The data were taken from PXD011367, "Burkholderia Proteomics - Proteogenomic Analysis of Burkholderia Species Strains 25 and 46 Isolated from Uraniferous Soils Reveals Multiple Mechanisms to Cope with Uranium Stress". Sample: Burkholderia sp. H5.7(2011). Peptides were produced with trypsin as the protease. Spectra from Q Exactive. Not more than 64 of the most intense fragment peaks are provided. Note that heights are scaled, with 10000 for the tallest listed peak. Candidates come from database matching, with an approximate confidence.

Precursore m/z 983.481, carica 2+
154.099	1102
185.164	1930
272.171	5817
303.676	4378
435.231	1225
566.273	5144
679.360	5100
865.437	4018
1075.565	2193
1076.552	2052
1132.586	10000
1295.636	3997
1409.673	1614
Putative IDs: {"VLDNDNYGPLWIMYPR": 0.99}
Modifications: none; Molecular formula: C91H132N22O25S; Calculated mass: 1964.9455 Da; Bond coverage: 9 of 15; Neutral mass: 1964.947 Da; Stretches of unproven order: V1-D5, P9-L10, P15-R16
Annotation: a2 (185.164), y2 (272.171), y3 (435.231), y4 (566.273), y5 (679.360), y6 (865.437), y8 (1075.565), y9 (1132.586), y10 (1295.636), y11 (1409.673)